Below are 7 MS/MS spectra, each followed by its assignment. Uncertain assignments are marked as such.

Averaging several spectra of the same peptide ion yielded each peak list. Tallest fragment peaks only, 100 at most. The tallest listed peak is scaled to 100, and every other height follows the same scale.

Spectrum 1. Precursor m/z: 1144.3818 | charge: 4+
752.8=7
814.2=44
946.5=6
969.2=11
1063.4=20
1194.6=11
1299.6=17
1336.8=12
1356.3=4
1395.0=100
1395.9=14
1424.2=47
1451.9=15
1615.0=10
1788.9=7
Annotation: 1194.6 is y20-H2O 2+ or y20-NH3 2+
What it could be:
1. (itraq8)-YINVGNEVK(itraq8)PSVGGFLLQAM(ox)QNIENAVSGAGLEVK(itraq8) (tentative)

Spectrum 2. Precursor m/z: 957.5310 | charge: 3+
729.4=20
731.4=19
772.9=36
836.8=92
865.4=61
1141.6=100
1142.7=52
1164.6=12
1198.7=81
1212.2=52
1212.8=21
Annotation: 1141.6 is y11 | 1198.7 is y12 +G | 729.4 is y15 2+ +MGA | 772.9 is b12 2+ | 836.8 is b14 2+ +GA | 865.4 is b15 2+ +G | 1212.2 is b22-H2O 2+ | 1142.7 is y11 isotope
What it could be:
1. (itraq8)-AEVGPETNVLVMGAGPIGLVTMLAAR (tentative)

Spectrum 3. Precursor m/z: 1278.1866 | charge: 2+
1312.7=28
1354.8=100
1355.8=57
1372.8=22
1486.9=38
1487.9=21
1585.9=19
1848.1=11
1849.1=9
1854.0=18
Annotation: 1486.9 is y13 | 1585.9 is y14 +V | 1848.1 is y16 +VY | 1312.7 is b8 | 1854.0 is b13 | 1354.8 is y12-NH3 | 1355.8 is y12-NH3 isotope | 1487.9 is y13 isotope | 1849.1 is y16 isotope
What it could be:
1. (itraq8)-FQQVYVDQPTVEDTISILR (fairly confident)
Formula: C108[13C]7H183N28[15N]O36 | Monoisotopic mass: 2554.3586 Da | Intensity explained: 93% | Bond coverage: 5 of 18

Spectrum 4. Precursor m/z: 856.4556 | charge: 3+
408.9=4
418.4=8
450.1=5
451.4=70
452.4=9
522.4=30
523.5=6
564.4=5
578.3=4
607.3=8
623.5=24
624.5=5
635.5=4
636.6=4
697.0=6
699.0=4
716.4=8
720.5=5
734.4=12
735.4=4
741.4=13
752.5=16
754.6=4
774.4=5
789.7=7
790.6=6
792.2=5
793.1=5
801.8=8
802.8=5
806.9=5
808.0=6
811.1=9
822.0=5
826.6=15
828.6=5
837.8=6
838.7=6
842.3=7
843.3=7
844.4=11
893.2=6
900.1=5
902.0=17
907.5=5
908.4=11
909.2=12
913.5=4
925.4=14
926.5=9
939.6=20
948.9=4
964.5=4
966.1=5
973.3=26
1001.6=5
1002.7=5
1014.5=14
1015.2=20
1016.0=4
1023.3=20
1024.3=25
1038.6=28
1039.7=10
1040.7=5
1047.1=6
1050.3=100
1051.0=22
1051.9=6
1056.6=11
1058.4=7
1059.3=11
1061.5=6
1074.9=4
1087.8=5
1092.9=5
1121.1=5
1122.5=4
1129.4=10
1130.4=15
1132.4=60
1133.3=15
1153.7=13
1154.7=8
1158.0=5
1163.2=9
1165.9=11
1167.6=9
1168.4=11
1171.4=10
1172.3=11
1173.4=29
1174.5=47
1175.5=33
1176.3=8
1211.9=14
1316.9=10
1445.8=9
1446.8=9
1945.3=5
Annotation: 451.4 is y1 +K(itraq8) | 522.4 is y2 +A | 623.5 is y3 +T | 752.5 is y4 +E | 822.0 is y11 2+ | 418.4 is b1 +(itraq8)-L | 578.3 is b2 +C(cam) | 741.4 is b3 +Y | 1038.6 is b6 +IAL | 1153.7 is b7 +D | 1445.8 is b9 +YE | 908.4 is b12 2+ +QEL | 973.3 is b13 2+ +E | 1059.3 is b15 2+ +TA | 699.0 is y9-H2O 2+ | 907.5 is b5-H2O | 1014.5 is b14-H2O 2+ | 1050.3 is b15-H2O 2+ | 452.4 is y1 isotope | 523.5 is y2 isotope | 624.5 is y3 isotope | 1039.7 is b6 isotope | 1154.7 is b7 isotope | 1446.8 is b9 isotope
What it could be:
1. (itraq8)-LC(cam)YIALDYEQELETAK(itraq8) (confident)
Formula: C101[13C]14H183N25[15N]2O36S | Monoisotopic mass: 2566.3450 Da | Intensity explained: 36% | Bond coverage: 11 of 15

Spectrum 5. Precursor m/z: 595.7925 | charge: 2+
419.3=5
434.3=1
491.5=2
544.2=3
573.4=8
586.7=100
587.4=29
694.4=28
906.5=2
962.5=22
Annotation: 419.3 is b1 +(itraq8)-N | 694.4 is b3 +C(cam)D | 962.5 is b6 +PNG | 586.7 is precursor-H2O 2+
What it could be:
1. (itraq8)-NC(cam)DPNGPL (fairly confident)
Formula: C42[13C]7H79N14[15N]O17S | Monoisotopic mass: 1189.5704 Da | Intensity explained: 77% | Bond coverage: 3 of 7

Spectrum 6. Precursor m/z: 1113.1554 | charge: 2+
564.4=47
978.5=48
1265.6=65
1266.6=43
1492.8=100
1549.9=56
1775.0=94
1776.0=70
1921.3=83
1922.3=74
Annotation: 564.4 is y2 +IK(itraq8) | 978.5 is b7 | 1265.6 is b10 +TDA | 1775.0 is b15 | 1266.6 is b10 isotope | 1776.0 is b15 isotope
What it could be:
1. (itraq8)-GIAMTEATDALIGLIK(itraq8) (fairly confident)
Formula: C85[13C]14H173N23[15N]2O29S | Monoisotopic mass: 2224.2962 Da | Intensity explained: 54% | Bond coverage: 4 of 15

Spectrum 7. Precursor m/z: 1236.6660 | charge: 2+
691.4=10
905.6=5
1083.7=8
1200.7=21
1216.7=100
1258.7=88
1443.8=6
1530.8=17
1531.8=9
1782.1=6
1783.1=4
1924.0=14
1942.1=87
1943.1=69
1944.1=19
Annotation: 691.4 is y7 | 905.6 is y9 +TL | 1200.7 is y12 +PPT | 1443.8 is y15 +ADG | 1530.8 is y16 +S | 1942.1 is y21 | 1782.1 is b16 | 1924.0 is y21-H2O | 1083.7 is b9-NH3 | 1531.8 is y16 isotope | 1783.1 is b16 isotope | 1943.1 is y21 isotope
What it could be:
1. (itraq8)-LLPSGGISADGPPTTLSGTGVDR (fairly confident)
Formula: C99[13C]7H178N29[15N]O37 | Monoisotopic mass: 2471.3174 Da | Intensity explained: 55% | Bond coverage: 6 of 22

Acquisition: Species: Arabidopsis thaliana. The spectra were recorded with CID fragmentation. Fragment tolerance: 0.5 m/z.